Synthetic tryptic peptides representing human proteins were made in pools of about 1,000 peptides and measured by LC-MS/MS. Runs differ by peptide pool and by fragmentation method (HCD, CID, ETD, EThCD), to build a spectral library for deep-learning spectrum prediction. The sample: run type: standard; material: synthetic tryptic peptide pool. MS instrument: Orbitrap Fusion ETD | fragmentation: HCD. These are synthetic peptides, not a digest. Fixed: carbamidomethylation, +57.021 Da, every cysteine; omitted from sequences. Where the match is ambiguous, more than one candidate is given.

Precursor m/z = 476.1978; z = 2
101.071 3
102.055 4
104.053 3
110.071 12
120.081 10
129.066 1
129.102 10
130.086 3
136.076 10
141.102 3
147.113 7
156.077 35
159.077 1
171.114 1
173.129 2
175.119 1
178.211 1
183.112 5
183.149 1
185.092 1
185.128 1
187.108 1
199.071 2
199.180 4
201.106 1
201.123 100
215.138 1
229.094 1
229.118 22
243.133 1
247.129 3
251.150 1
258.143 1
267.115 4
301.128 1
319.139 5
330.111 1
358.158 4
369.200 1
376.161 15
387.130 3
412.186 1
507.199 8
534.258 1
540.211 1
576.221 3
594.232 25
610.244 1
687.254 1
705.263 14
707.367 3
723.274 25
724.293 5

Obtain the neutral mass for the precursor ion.
Evaluating 2 × (m/z − 1.00728) gives 950.381 Da.

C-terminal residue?
Histidine, H.

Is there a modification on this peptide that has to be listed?
None.

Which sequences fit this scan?
DLESMGYH
How sure: confident

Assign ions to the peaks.
156.077 (y1); 319.139 (y2); 376.161 (y3); 507.199 (y4); 594.232 (y5); 723.274 (y6); 229.118 (b2); 358.158 (b3); 301.128 (y2-H2O); 705.263 (y6-H2O); 201.123 (a2); 215.138 (int LE-CO); 243.133 (int LE); 102.055 (Imm-E); 104.053 (Imm-M); 110.071 (Imm-H); 136.076 (Imm-Y)